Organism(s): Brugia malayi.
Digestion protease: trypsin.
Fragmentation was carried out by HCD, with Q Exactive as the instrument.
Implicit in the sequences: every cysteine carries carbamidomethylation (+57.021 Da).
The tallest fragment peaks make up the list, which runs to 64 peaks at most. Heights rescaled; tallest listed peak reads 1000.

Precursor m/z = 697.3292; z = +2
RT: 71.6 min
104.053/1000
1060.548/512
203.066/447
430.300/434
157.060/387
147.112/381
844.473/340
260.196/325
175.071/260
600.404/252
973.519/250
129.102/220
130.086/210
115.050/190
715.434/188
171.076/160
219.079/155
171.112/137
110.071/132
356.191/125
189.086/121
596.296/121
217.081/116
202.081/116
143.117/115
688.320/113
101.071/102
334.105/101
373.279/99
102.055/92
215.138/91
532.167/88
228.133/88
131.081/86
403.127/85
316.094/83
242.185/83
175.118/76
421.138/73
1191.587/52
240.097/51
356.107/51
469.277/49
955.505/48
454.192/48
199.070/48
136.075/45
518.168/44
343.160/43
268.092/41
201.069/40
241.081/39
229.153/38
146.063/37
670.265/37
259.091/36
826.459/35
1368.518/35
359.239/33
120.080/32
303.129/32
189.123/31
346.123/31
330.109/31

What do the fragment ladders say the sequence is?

The precursor has m/z 697.3292 and charge 2+, which gives a neutral mass of 1392.644 Da.

y series read C-terminus first; origin at water plus a proton (19.018):
y1 147.112: +128.094 = K
y2 260.196: +113.084 = L/I
y3 373.279: +113.083 = L/I
y4 430.300: +57.021 = G
y6 600.404: +170.104 = a gap consistent with A + V, or G + L/I
y7 715.434: +115.030 = D
y8 844.473: +129.039 = E
y9 973.519: +129.046 = E
y10 1060.548: +87.029 = S
y11 1191.587: +131.039 = M
Gap from the last y ion to MH+: 202.06 = a gap consistent with A + M, or D + S

Reading the b ions from the N-terminus, with a proton (1.007) as the start:
b2 203.066: +202.059 = a gap consistent with A + M, or D + S
b3 334.105: +131.039 = M
b4 421.138: +87.033 = S

The steps fix {202.059}MSEED{170.104}GLLK, where a mass stands for residues that they leave open. Each L may be isoleucine.

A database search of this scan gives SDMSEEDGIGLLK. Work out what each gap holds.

SD weighs 202.059, for the gap of 202.059.
GI weighs 170.106, for the gap of 170.104.
The peptide's calculated mass is 1392.644 Da.

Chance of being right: 0.99
Fragment ions: {"102.055": "Imm-E", "104.053": "Imm-M", "129.102": "y1-H2O+", "130.086": "y1-NH3+", "143.117": "internal GI-CO", "147.112": "y1+", "171.112": "internal GI", "175.071": "a2+", "189.086": "internal SE-CO", "199.070": "internal SE-H2O", "201.069": "internal MS-H2O", "203.066": "b2+", "217.081": "internal SE", "219.079": "internal MS", "228.133": "internal GIG", "241.081": "internal EE-H2O", "242.185": "y2-H2O+", "259.091": "internal EE", "260.196": "y2+", "316.094": "b3-H2O+", "334.105": "b3+", "343.160": "internal DGIG", "346.123": "internal SEE", "373.279": "y3+", "403.127": "b4-H2O+", "421.138": "b4+", "430.300": "y4+", "532.167": "b5-H2O+", "596.296": "y11++", "600.404": "y6+", "688.320": "p-H2O++", "715.434": "y7+", "826.459": "y8-H2O+", "844.473": "y8+", "955.505": "y9-H2O+", "973.519": "y9+", "1060.548": "y10+", "1191.587": "y11+"}